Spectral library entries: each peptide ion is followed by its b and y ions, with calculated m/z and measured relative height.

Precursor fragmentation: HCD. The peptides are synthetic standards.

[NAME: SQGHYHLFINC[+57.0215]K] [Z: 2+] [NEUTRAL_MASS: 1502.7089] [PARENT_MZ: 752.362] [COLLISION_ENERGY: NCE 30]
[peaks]
147.1128 ... 15 y1
216.0979 ... 20 b2
273.1194 ... 4 b3
307.1435 ... 81 y2
410.1783 ... 46 b4
412.1959 ... 11 b7^2
421.1864 ... 100 y3
485.7301 ... 21 b8^2
534.2704 ... 38 y4
573.2416 ... 38 b5
599.2936 ... 26 b10^2
616.3057 ... 31 y9^2
644.8164 ... 56 y10^2
679.3090 ... 14 b11^2
681.3389 ... 60 y5
708.8457 ... 6 y11^2
710.3005 ... 46 b6
794.4229 ... 39 y6
823.3846 ... 60 b7
931.4818 ... 76 y7
970.4530 ... 58 b8
1083.5370 ... 53 b9
1094.5452 ... 59 y8
1197.5800 ... 43 b10
1231.6041 ... 13 y9
1288.6255 ... 18 y10
1357.6106 ... 6 b11
//

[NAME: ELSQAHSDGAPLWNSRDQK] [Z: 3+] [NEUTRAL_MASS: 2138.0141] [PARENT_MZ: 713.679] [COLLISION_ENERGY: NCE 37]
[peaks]
147.1128 ... 35 y1
275.1714 ... 9 y2
467.2305 ... 13 y7^2
572.2989 ... 17 y9^2
633.3315 ... 13 y5
747.3744 ... 73 y6
805.8871 ... 14 y14^2
925.4010 ... 11 b9
933.4537 ... 100 y7
996.4381 ... 74 b10
1046.5377 ... 18 y8
1143.5906 ... 64 y9
//

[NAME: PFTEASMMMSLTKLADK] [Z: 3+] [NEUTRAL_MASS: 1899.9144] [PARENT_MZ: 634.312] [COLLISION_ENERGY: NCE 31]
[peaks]
147.1128 ... 96 y1
245.1284 ... 69 b2
333.1768 ... 21 y3
338.2054 ... 18 y6^2
346.1761 ... 30 b3
438.2635 ... 23 y8^2
446.2609 ... 36 y4
503.7837 ... 41 y9^2
569.3040 ... 28 y10^2
633.2878 ... 20 b6
675.4036 ... 58 y6
678.3402 ... 35 y12^2
713.8588 ... 47 y13^2
728.3376 ... 47 b13^2
778.3801 ... 31 y14^2
828.9039 ... 100 y15^2
875.5197 ... 67 y8
902.4381 ... 75 y16^2
1006.5601 ... 83 y9
1137.6006 ... 34 y10
//

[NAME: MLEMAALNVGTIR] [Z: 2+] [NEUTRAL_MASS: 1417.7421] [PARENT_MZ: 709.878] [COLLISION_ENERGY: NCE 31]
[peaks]
175.1190 ... 47 y1
245.1318 ... 78 b2
288.2030 ... 8 y2
374.1744 ... 79 b3
389.2507 ... 8 y3
446.2722 ... 19 y4
505.2149 ... 10 b4
545.3406 ... 11 y5
576.2520 ... 8 b5
659.3835 ... 76 y6
772.4676 ... 67 y7
843.5047 ... 100 y8
914.5418 ... 84 y9
1045.5823 ... 65 y10
1174.6249 ... 43 y11
//

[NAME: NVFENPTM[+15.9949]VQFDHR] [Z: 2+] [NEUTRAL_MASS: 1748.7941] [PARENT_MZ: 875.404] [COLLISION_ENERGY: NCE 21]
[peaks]
175.1190 ... 11 y1
214.1186 ... 22 b2
312.1779 ... 32 y2
361.1870 ... 16 b3
427.2048 ... 8 y3
490.2296 ... 21 b4
573.7717 ... 10 y9^2
574.2732 ... 23 y4
604.2725 ... 26 b5
630.7932 ... 25 y10^2
695.3145 ... 15 y11^2
702.3318 ... 19 y5
768.8486 ... 100 y12^2
801.4002 ... 14 y6
818.3828 ... 4 y13^2
948.4356 ... 6 y7
949.4084 ... 9 b8
1048.4768 ... 11 b9
1049.4833 ... 10 y8
1146.5360 ... 72 y9
1176.5354 ... 4 b10
1260.5790 ... 30 y10
1323.6038 ... 7 b11
1389.6216 ... 17 y11
1438.6307 ... 12 b12
1536.6899 ... 10 y12
1575.6897 ... 8 b13
//

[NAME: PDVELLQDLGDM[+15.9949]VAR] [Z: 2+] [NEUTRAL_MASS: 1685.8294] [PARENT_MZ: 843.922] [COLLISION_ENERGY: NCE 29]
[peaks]
175.1190 ... 37 y1
213.0870 ... 62 b2
246.1561 ... 15 y2
312.1554 ... 95 b3
345.2245 ... 8 y3
441.1980 ... 89 b4
492.2599 ... 11 y4
554.2820 ... 83 b5
607.2868 ... 7 y5
664.3083 ... 55 y6
667.3661 ... 53 b6
737.8821 ... 8 y13^2
777.3923 ... 43 y7
795.4247 ... 25 b7
892.4193 ... 74 y8
1020.4778 ... 100 y9
1023.5357 ... 16 b9
1133.5619 ... 86 y10
1246.6460 ... 39 y11
1375.6886 ... 25 y12
//

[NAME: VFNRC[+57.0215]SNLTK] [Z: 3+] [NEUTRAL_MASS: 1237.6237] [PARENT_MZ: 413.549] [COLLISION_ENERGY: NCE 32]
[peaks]
147.1128 ... 61 y1
247.1441 ... 7 b2
248.1605 ... 48 y2
259.1477 ... 1 b4^2
361.2445 ... 8 y3
439.7293 ... 2 y7^2
475.2875 ... 2 y4
496.2426 ... 3 b8^2
496.7507 ... 60 y8^2
570.2849 ... 100 y9^2
722.3502 ... 5 y6
764.3508 ... 1 b6
878.3937 ... 4 b7
992.4942 ... 1 y8
//